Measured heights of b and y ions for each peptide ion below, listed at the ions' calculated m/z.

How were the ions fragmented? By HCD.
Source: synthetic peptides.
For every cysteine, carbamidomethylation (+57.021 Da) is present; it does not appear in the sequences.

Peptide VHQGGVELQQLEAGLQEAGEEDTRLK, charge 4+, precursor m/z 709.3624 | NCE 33
BEGIN PEAKS
  147.113 [30] y(1)
  237.135 [19] b(2)
  259.176 [7] y(4)++
  260.197 [7] y(2)
  340.177 [9] y(9)+++
  354.177 [17] b(7)++
  365.193 [16] b(3)
  383.191 [9] y(10)+++
  410.719 [10] b(8)++
  422.215 [6] b(4)
  474.749 [18] b(9)++
  479.236 [12] b(5)
  517.346 [21] y(4)
  538.778 [15] b(10)++
  574.283 [6] y(10)++
  578.305 [48] b(6)
  595.320 [11] b(11)++
  632.373 [11] y(5)
  638.312 [17] y(11)++
  694.854 [9] y(12)++
  707.347 [100] b(7)
  710.034 [12] y(19)+++
  723.365 [51] y(13)++
  723.870 [30] b(14)++
  758.884 [69] y(14)++
  820.431 [53] b(8)
  823.405 [80] y(15)++
  844.442 [9] b(16)++
  879.947 [54] y(16)++
  943.976 [25] y(17)++
  944.482 [36] b(18)++
  947.479 [41] y(8)
  948.490 [47] b(9)
  1018.516 [26] y(9)
  1076.548 [18] b(10)
  1147.559 [24] y(10)
  1275.618 [12] y(11)
END PEAKS

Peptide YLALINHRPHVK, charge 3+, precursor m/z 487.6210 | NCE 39
BEGIN PEAKS
  147.113 [79] y(1)
  246.181 [38] y(2)
  277.155 [54] b(2)
  348.192 [19] b(3)
  383.240 [11] y(3)
  387.230 [22] y(6)++
  444.252 [53] y(7)++
  480.293 [60] y(4)
  500.794 [52] y(8)++
  539.811 [6] b(9)++
  557.336 [45] y(9)++
  592.854 [100] y(10)++
  636.394 [43] y(5)
  649.396 [23] y(11)++
  773.453 [57] y(6)
  887.496 [99] y(7)
  1000.580 [41] y(8)
  1113.664 [8] y(9)
END PEAKS

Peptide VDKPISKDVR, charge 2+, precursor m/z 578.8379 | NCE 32
BEGIN PEAKS
  175.119 [6] y(1)
  215.103 [3] b(2)
  274.187 [75] y(2)
  343.198 [2] b(3)
  389.214 [2] y(3)
  407.743 [18] y(7)++
  440.250 [1] b(4)
  471.790 [39] y(8)++
  517.309 [2] y(4)
  529.304 [10] y(9)++
  553.334 [2] b(5)
  604.341 [11] y(5)
  640.366 [1] b(6)
  717.425 [8] y(6)
  814.478 [100] y(7)
  883.488 [16] b(8)
  942.573 [3] y(8)
END PEAKS

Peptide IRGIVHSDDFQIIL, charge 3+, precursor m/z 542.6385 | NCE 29
BEGIN PEAKS
  132.102 [7] y(1)
  245.186 [8] y(2)
  270.187 [1] b(5)++
  439.746 [1] b(8)++
  497.259 [11] b(9)++
  539.366 [2] b(5)
  570.793 [17] b(10)++
  634.823 [100] b(11)++
  676.425 [2] b(6)
  691.365 [27] b(12)++
  747.907 [2] b(13)++
  993.511 [1] b(9)
  1140.580 [2] b(10)
  1268.638 [2] b(11)
END PEAKS

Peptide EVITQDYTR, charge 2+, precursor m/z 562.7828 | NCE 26
BEGIN PEAKS
  175.119 [4] y(1)
  229.118 [43] b(2)
  276.167 [6] y(2)
  341.661 [4] y(5)++
  342.202 [9] b(3)
  392.185 [26] y(6)++
  439.230 [10] y(3)
  443.250 [4] b(4)
  448.727 [25] y(7)++
  498.261 [2] y(8)++
  554.257 [38] y(4)
  571.309 [1] b(5)
  682.315 [48] y(5)
  686.336 [1] b(6)
  783.363 [100] y(6)
  896.447 [58] y(7)
  995.516 [1] y(8)
END PEAKS

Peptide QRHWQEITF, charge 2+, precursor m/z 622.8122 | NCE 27
BEGIN PEAKS
  166.086 [30] y(1)
  267.134 [44] y(2)
  368.686 [16] b(5)++
  433.207 [100] b(6)++
  489.749 [71] b(7)++
  540.273 [41] b(8)++
  608.305 [17] b(4)
  736.364 [13] b(5)
  865.406 [26] b(6)
  978.490 [34] b(7)
END PEAKS

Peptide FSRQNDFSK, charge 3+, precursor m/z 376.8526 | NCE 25
BEGIN PEAKS
  147.113 [8] y(1)
  191.110 [1] y(3)++
  196.108 [1] b(3)++
  234.145 [13] y(2)
  235.108 [3] b(2)
  260.137 [1] b(4)++
  317.159 [1] b(5)++
  374.672 [4] b(6)++
  381.213 [14] y(3)
  391.209 [1] b(3)
  447.725 [11] y(7)++
  491.241 [100] y(8)++
  496.240 [8] y(4)
  519.267 [3] b(4)
  610.283 [2] y(5)
  633.310 [1] b(5)
  738.342 [1] y(6)
  748.337 [8] b(6)
  895.406 [1] b(7)
END PEAKS

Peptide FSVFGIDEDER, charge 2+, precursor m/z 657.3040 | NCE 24
BEGIN PEAKS
  175.119 [2] y(1)
  235.108 [27] b(2)
  304.162 [16] y(2)
  334.176 [23] b(3)
  388.675 [1] y(6)++
  417.185 [1] y(7)++
  419.188 [3] y(3)
  481.245 [8] b(4)
  490.720 [18] y(8)++
  538.266 [3] b(5)
  540.254 [23] y(9)++
  548.231 [7] y(4)
  583.770 [2] y(10)++
  651.350 [2] b(6)
  663.258 [41] y(5)
  766.377 [1] b(7)
  776.342 [19] y(6)
  833.364 [100] y(7)
  895.420 [1] b(8)
  980.432 [94] y(8)
  1010.447 [2] b(9)
  1079.500 [20] y(9)
  1139.489 [1] b(10)
  1166.532 [9] y(10)
END PEAKS

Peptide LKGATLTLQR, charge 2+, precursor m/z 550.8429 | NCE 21
BEGIN PEAKS
  175.119 [4] y(1)
  242.186 [43] b(2)
  299.208 [1] b(3)
  370.245 [7] b(4)
  416.262 [3] y(3)
  471.293 [4] b(5)
  494.301 [20] y(9)++
  517.309 [10] y(4)
  584.377 [6] b(6)
  630.393 [9] y(5)
  685.424 [1] b(7)
  731.441 [18] y(6)
  802.478 [4] y(7)
  859.500 [100] y(8)
  926.567 [2] b(9)
END PEAKS

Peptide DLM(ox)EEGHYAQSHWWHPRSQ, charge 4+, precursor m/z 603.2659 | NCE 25
BEGIN PEAKS
  229.118 [14] b(2)
  244.135 [1] y(4)++
  312.664 [1] y(5)++
  376.154 [7] b(3)
  472.195 [6] b(12)+++
  487.262 [8] y(4)
  498.744 [3] y(7)++
  567.273 [1] y(8)++
  573.934 [1] y(13)+++
  592.942 [10] y(14)+++
  610.789 [2] y(9)++
  624.321 [4] y(5)
  635.956 [7] y(15)+++
  674.818 [3] y(10)++
  678.970 [45] y(16)+++
  710.337 [6] y(11)++
  727.982 [100] y(17)+++
  791.869 [7] y(12)++
  810.401 [3] y(6)
  888.909 [3] y(14)++
  996.480 [1] y(7)
END PEAKS

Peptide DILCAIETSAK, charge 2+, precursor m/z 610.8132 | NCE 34
BEGIN PEAKS
  147.113 [57] y(1)
  218.150 [12] y(2)
  229.118 [100] b(2)
  305.182 [16] y(3)
  342.202 [16] b(3)
  406.230 [34] y(4)
  440.216 [12] y(8)++
  496.758 [6] y(9)++
  502.233 [4] b(4)
  535.272 [33] y(5)
  573.270 [5] b(5)
  648.356 [41] y(6)
  719.393 [86] y(7)
  879.424 [97] y(8)
  992.508 [52] y(9)
END PEAKS

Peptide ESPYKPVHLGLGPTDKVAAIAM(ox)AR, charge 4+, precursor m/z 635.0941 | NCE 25
BEGIN PEAKS
  175.119 [5] y(1)
  217.082 [23] b(2)
  289.160 [5] y(5)++
  360.197 [5] y(7)++
  393.191 [9] y(3)
  409.731 [12] y(8)++
  464.229 [56] y(4)
  469.740 [42] b(8)++
  473.779 [11] y(9)++
  526.282 [26] b(9)++
  533.968 [7] y(16)+++
  554.793 [15] b(10)++
  577.313 [66] y(5)
  579.654 [8] y(17)+++
  581.816 [57] y(11)++
  606.996 [50] b(17)+++
  611.335 [26] b(11)++
  630.342 [48] y(12)++
  639.846 [16] b(12)++
  645.028 [30] y(19)+++
  648.350 [87] y(6)
  654.355 [19] b(19)+++
  658.853 [49] y(13)++
  687.726 [10] y(20)+++
  692.049 [18] b(20)+++
  715.395 [22] y(14)++
  719.387 [100] y(7)
  738.896 [8] b(14)++
  742.081 [11] y(21)+++
  743.906 [86] y(15)++
  774.431 [81] y(22)+++
  788.419 [11] b(23)+++
  796.409 [35] b(15)++
  800.448 [33] y(16)++
  818.455 [21] y(8)
  860.457 [33] b(16)++
  938.473 [9] b(8)
  967.038 [8] y(19)++
END PEAKS

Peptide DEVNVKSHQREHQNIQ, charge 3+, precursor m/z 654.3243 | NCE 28
BEGIN PEAKS
  147.076 [85] y(1)
  245.077 [79] b(2)
  260.160 [24] y(2)
  344.145 [14] b(3)
  374.203 [4] y(3)
  458.188 [13] b(4)
  502.262 [5] y(4)
  519.254 [1] b(9)++
  526.765 [2] y(8)++
  557.257 [9] b(5)
  595.295 [4] y(9)++
  597.305 [2] b(10)++
  638.811 [13] y(10)++
  639.321 [18] y(5)
  661.826 [7] b(11)++
  702.858 [33] y(11)++
  730.355 [35] b(12)++
  752.392 [18] y(12)++
  768.363 [1] y(6)
  794.385 [32] b(13)++
  809.414 [68] y(13)++
  851.406 [100] b(14)++
  858.948 [41] y(14)++
  907.948 [64] b(15)++
  909.442 [2] b(8)
END PEAKS

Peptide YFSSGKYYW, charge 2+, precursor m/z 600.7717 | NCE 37
BEGIN PEAKS
  205.097 [100] y(1)
  311.139 [63] b(2)
  368.160 [51] y(2)
  398.171 [12] b(3)
  531.224 [5] y(3)
  659.319 [25] y(4)
  670.320 [43] b(6)
  716.340 [18] y(5)
  803.372 [15] y(6)
  833.383 [31] b(7)
  890.404 [31] y(7)
  1037.473 [6] y(8)
END PEAKS